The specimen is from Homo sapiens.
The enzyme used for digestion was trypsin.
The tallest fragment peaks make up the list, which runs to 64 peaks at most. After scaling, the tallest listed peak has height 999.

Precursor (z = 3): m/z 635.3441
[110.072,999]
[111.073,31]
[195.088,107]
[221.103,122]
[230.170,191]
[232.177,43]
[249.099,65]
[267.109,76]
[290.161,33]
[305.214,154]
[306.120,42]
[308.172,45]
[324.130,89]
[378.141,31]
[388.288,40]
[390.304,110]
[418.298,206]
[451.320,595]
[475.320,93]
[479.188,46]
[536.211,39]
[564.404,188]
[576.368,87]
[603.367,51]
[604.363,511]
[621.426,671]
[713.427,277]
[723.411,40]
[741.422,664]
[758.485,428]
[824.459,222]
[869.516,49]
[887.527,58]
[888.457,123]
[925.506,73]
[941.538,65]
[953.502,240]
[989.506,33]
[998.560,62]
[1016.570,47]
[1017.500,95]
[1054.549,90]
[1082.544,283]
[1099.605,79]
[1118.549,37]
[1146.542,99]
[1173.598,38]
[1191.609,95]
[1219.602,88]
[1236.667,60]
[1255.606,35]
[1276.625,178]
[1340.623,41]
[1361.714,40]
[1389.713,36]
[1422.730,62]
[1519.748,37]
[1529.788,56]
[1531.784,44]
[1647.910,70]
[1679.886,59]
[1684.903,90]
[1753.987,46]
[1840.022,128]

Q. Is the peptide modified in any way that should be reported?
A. Yes, it carries a TMTpro tag on the N-terminus, oxidation on M5 and a TMTpro tag on K11.

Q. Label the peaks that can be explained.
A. 451.320 [y1 +K(+304.21)]; 564.404 [y2 +I]; 621.426 [y3 +G]; 758.485 [y4 +H]; 887.527 [y5 +E]; 1016.570 [y6 +E]; 418.298 [b1 +(+304.21)-I]; 475.320 [b2 +G]; 604.363 [b3 +E]; 741.422 [b4 +H]; 888.457 [b5 +M(+15.99)]; 1017.500 [b6 +E]; 1146.542 [b7 +E]; 1340.623 [b9 +HG]; 869.516 [y5-H2O]; 998.560 [y6-H2O]; 1099.605 [y7-CH4SO]; 1236.667 [y8-CH4SO]; 1422.730 [y10-CH4SO]; 723.411 [b4-H2O]; 824.459 [b5-CH4SO]; 953.502 [b6-CH4SO]; 1082.544 [b7-CH4SO]; 1219.602 [b8-CH4SO]; 1276.625 [b9-CH4SO]; 1389.713 [b10-CH4SO]; 390.304 [a1]; 576.368 [a3]; 713.427 [a4]; 989.506 [a6]; 1118.549 [a7]; 195.088 [internal HG]; 249.099 [internal EH-H2O]; 267.109 [internal EH]; 306.120 [internal GEH-H2O]; 308.172 [internal HGI]; 324.130 [internal GEH]; 110.072 [immonium H]; 305.214 [tag ion]; 111.073 [immonium H isotope]

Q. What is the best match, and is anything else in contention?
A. (+304.21)-IGEHM(+15.99)EEHGIK(+304.21) [confident, 99%]

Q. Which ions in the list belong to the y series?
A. y1, y2, y3, y4, y5 and y6.

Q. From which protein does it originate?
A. Thioredoxin reductase 1, cytoplasmic (TXNRD1, Q16881), residues 386 to 396.

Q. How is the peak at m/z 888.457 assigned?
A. The peak at m/z 888.457 belongs to b5, i.e. the first 5 residues (IGEHM), charge 1+.